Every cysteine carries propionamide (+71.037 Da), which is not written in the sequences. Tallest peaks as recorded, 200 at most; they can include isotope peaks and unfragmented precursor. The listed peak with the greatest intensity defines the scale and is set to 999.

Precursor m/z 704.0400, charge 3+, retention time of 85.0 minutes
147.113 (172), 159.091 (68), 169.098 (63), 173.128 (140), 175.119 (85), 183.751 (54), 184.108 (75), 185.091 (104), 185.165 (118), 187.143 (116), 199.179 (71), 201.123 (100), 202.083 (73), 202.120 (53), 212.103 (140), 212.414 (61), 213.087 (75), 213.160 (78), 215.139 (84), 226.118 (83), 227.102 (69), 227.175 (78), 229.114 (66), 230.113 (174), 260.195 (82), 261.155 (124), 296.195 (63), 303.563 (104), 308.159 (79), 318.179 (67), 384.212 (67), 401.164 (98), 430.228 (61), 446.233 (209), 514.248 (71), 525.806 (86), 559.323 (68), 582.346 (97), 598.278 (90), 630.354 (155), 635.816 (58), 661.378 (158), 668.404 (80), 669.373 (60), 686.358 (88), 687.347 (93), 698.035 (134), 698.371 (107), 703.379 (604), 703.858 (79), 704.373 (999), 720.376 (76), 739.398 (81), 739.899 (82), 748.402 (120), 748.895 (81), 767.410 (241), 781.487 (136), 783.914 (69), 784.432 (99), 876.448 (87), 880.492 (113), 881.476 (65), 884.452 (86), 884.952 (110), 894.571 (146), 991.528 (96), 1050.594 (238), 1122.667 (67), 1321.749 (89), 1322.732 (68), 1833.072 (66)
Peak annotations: 147.113 = y1 +K | 261.155 = y2 +N | 446.233 = y4 +AN | 559.323 = y5 +I | 630.354 = y6 +A | 767.410 = y7 +H | 384.212 = y7^2+ | 880.492 = y8 +I | 1050.594 = y10 +GL | 525.806 = y10^2+ | 582.346 = y11^2+ +I | 1321.749 = y13 +GT | 661.378 = y13^2+ | 748.402 = y14^2+ +C | 783.914 = y15^2+ +A | 884.452 = y17^2+ +SN | 991.528 = y19^2+ +TI | 230.113 = b2 +QT | 430.228 = b4 +IS | 739.398 = y14-H2O^2+ | 739.899 = y14-NH3^2+ | 212.103 = b2-H2O | 213.087 = b2-NH3 | 598.278 = b6-NH3 | 202.120 = a2 | 698.035 = p-H2O^3+ | 173.128 = internal-IS-CO | 187.143 = internal-TI-CO | 199.179 = internal-LI-CO | 201.123 = internal-IS | 202.083 = internal-SN | 215.139 = internal-TI | 227.175 = internal-LI | 698.371 = p-H2O^3+ isotope | 884.952 = y17^2+ isotope
Candidate: QTISNACGTIGLIHAIANNK - almost certain
Mods: only the fixed ones
Formula: C89H152N28O29S
Calculated mass: 2109.1001 Da
Mass error: -0.9 ppm
Cleavages seen: 16 of 19
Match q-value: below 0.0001
Source protein: Ubiquitin carboxyl-terminal hydrolase isozyme L3 (UCHL3, Q2TBG8)
Location: 89-108
Protein's organism: Bos taurus
Apparently also in the isolation window: VGEDILITAHVLK, charge 2, m/z 704.41; its peaks: 260.195 = y2 | 401.164 = b4 | 514.248 = b5 | 668.404 = y6 | 781.487 = y7 | 894.571 = y8

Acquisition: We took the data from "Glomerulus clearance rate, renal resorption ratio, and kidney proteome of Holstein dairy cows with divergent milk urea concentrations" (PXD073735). Sample source (organism): Bos taurus. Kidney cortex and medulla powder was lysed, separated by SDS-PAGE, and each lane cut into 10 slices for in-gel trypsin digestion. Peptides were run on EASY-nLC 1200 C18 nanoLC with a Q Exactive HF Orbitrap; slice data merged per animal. Sample details: strain: German Holstein; material: kidney cortex and medulla; medium: total mixed ration, 15% crude protein. enzyme=trypsin. MS instrument: Q Exactive HF.